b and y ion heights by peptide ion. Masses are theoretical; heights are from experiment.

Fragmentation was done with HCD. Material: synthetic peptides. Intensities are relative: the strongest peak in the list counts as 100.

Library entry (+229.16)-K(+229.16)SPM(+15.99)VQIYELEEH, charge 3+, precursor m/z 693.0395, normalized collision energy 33
{156.077, 100%} y1
{285.119, 20%} y2
{294.218, 2%} b1(2+)
{337.734, 5%} b2(2+)
{414.162, 9%} y3
{459.778, 8%} b4(2+)
{509.312, 8%} b5(2+)
{527.246, 8%} y4
{573.341, 41%} b6(2+)
{587.428, 5%} b1
{629.883, 40%} b7(2+)
{656.289, 2%} y5
{674.460, 6%} b2
{711.415, 22%} b8(2+)
{775.936, 49%} b9(2+)
{819.352, 5%} y6
{832.478, 11%} b10(2+)
{897.000, 11%} b11(2+)
{918.548, 1%} b4
{932.436, 2%} y7
{961.521, 6%} b12(2+)
{1017.617, 1%} b5
{1145.675, 2%} b6
{1258.759, 1%} b7

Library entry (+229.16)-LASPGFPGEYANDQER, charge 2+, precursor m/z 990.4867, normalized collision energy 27
{175.119, 21%} y1
{304.162, 2%} y2
{343.254, 44%} b1
{414.291, 51%} b2
{432.220, 57%} y3
{501.323, 100%} b3
{547.247, 3%} y4
{589.757, 3%} y10(2+)
{598.376, 1%} b4
{655.398, 10%} b5
{661.290, 3%} y5
{732.327, 4%} y6
{740.329, 8%} y13(2+)
{783.845, 4%} y14(2+)
{802.466, 53%} b6
{819.363, 1%} y15(2+)
{895.390, 16%} y7
{899.519, 1%} b7
{956.540, 2%} b8
{1024.433, 1%} y8
{1081.454, 3%} y9
{1085.583, 11%} b9
{1178.507, 42%} y10
{1248.646, 4%} b10
{1319.683, 3%} b11
{1325.576, 3%} y11
{1382.597, 5%} y12
{1433.726, 2%} b12
{1479.650, 42%} y13
{1548.753, 14%} b13
{1566.682, 14%} y14
{1637.719, 14%} y15
{1805.854, 4%} b15

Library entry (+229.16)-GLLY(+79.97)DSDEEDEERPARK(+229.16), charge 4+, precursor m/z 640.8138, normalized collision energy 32
{266.692, 2%} y2(2+)
{286.194, 53%} y5(3+)
{287.192, 5%} b1
{329.208, 23%} y6(3+)
{350.737, 16%} y4(2+)
{372.223, 54%} y7(3+)
{376.276, 17%} y1
{400.276, 12%} b2
{410.565, 22%} y8(3+)
{428.788, 4%} y5(2+)
{453.579, 28%} y9(3+)
{493.309, 3%} y6(2+)
{496.593, 90%} y10(3+)
{513.360, 35%} b3
{534.936, 17%} y11(3+)
{557.830, 6%} y7(2+)
{563.946, 100%} y12(3+)
{602.289, 7%} y13(3+)
{615.344, 12%} y8(2+)
{679.865, 15%} y9(2+)
{720.993, 5%} y15(3+)
{728.993, 9%} b16(3+)
{744.386, 9%} y10(2+)
{756.389, 12%} b4
{758.688, 3%} y16(3+)
{801.900, 5%} y11(2+)
{845.416, 6%} y12(2+)
{871.416, 30%} b5
{902.929, 5%} y13(2+)
{930.891, 6%} b13(2+)
{958.448, 3%} b6
{1024.444, 3%} y14(2+)
{1073.475, 22%} b7
{1202.518, 6%} b8
{1446.588, 6%} b10
{1704.673, 4%} b12

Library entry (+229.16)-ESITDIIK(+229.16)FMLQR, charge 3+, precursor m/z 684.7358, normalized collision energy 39
{175.119, 50%} y1
{303.178, 7%} y2
{359.213, 27%} b1
{416.262, 7%} y3
{446.245, 25%} b2
{526.318, 8%} y6(2+)
{547.302, 10%} y4
{559.329, 18%} b3
{582.860, 11%} y7(2+)
{639.402, 82%} y8(2+)
{660.377, 10%} b4
{679.918, 55%} b8(2+)
{694.370, 19%} y5
{696.915, 6%} y9(2+)
{747.439, 11%} y10(2+)
{753.453, 35%} b9(2+)
{775.404, 100%} b5
{803.981, 7%} y11(2+)
{818.973, 31%} b10(2+)
{847.497, 27%} y12(2+)
{875.515, 16%} b11(2+)
{888.488, 26%} b6
{939.544, 27%} b12(2+)
{1001.572, 14%} b7
{1051.628, 15%} y6
{1164.712, 10%} y7
{1277.797, 4%} y8
{1392.823, 5%} y9
{1493.871, 8%} y10
{1606.955, 1%} y11
{1693.987, 1%} y12

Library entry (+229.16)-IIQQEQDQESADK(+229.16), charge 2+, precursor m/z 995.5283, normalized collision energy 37
{343.254, 90%} b1
{376.276, 100%} y1
{456.338, 56%} b2
{491.303, 20%} y2
{562.340, 16%} y3
{584.397, 39%} b3
{649.372, 35%} y4
{712.456, 24%} b4
{778.414, 14%} y5
{841.498, 22%} b5
{906.473, 26%} y6
{969.557, 10%} b6
{1021.500, 15%} y7
{1084.584, 29%} b7
{1149.558, 10%} y8
{1212.642, 7%} b8
{1278.601, 10%} y9
{1341.685, 8%} b9
{1406.660, 7%} y10
{1428.717, 3%} b10
{1534.718, 5%} y11
{1614.781, 8%} b12
{1647.802, 8%} y12

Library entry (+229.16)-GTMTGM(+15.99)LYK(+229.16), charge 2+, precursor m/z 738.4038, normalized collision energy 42
{287.192, 40%} b1
{376.276, 100%} y1
{388.239, 76%} b2
{519.280, 57%} b3
{539.339, 69%} y2
{620.328, 39%} b4
{652.423, 37%} y3
{677.349, 60%} b5
{824.384, 7%} b6
{856.480, 2%} y5
{937.468, 2%} b7

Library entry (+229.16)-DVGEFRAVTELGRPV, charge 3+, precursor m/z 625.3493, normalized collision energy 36
{215.139, 44%} y2
{345.197, 18%} b1
{428.262, 6%} y4
{444.266, 6%} b2
{467.253, 18%} b6(2+)
{501.287, 7%} b3
{502.772, 3%} b7(2+)
{541.346, 18%} y5
{549.325, 2%} y10(2+)
{552.306, 4%} b8(2+)
{602.830, 3%} b9(2+)
{622.859, 100%} y11(2+)
{630.330, 63%} b4
{667.351, 23%} b10(2+)
{670.388, 7%} y6
{715.891, 7%} y13(2+)
{723.893, 7%} b11(2+)
{752.404, 11%} b12(2+)
{765.425, 20%} y14(2+)
{771.436, 17%} y7
{777.398, 4%} b5
{830.454, 1%} b13(2+)
{870.504, 5%} y8
{941.541, 8%} y9

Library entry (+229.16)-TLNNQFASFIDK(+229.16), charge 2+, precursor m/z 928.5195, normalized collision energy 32
{331.218, 28%} b1
{376.276, 100%} y1
{444.302, 21%} b2
{491.303, 25%} y2
{558.345, 19%} b3
{604.387, 15%} y3
{672.388, 16%} b4
{751.455, 13%} y4
{800.446, 26%} b5
{838.487, 24%} y5
{909.524, 24%} y6
{947.515, 20%} b6
{1018.552, 18%} b7
{1056.593, 18%} y7
{1105.584, 11%} b8
{1184.651, 7%} y8
{1252.652, 8%} b9
{1298.694, 8%} y9
{1365.736, 7%} b10
{1412.737, 10%} y10
{1480.763, 25%} b11
{1525.821, 6%} y11

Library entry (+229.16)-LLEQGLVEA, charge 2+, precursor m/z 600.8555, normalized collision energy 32
{219.098, 11%} y2
{318.166, 7%} y3
{343.254, 4%} b1
{456.338, 8%} b2
{585.381, 12%} b3
{713.440, 11%} b4
{770.461, 100%} b5
{883.545, 94%} b6
{982.613, 30%} b7

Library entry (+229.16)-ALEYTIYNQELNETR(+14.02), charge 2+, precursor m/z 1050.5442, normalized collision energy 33
{189.135, 29%} y1
{290.182, 50%} y2
{301.207, 72%} b1
{414.291, 55%} b2
{419.225, 6%} y3
{533.268, 8%} y4
{543.334, 100%} b3
{646.352, 23%} y5
{706.397, 46%} b4
{775.394, 8%} y6
{807.445, 62%} b5
{903.453, 11%} y7
{920.529, 55%} b6
{1017.496, 28%} y8
{1083.592, 36%} b7
{1180.559, 53%} y9
{1197.635, 14%} b8
{1293.643, 28%} y10
{1325.694, 8%} b9
{1394.691, 36%} y11
{1454.736, 15%} b10
{1557.754, 34%} y12
{1567.821, 7%} b11
{1681.864, 4%} b12
{1686.797, 22%} y13
{1799.881, 16%} y14
{1810.906, 5%} b13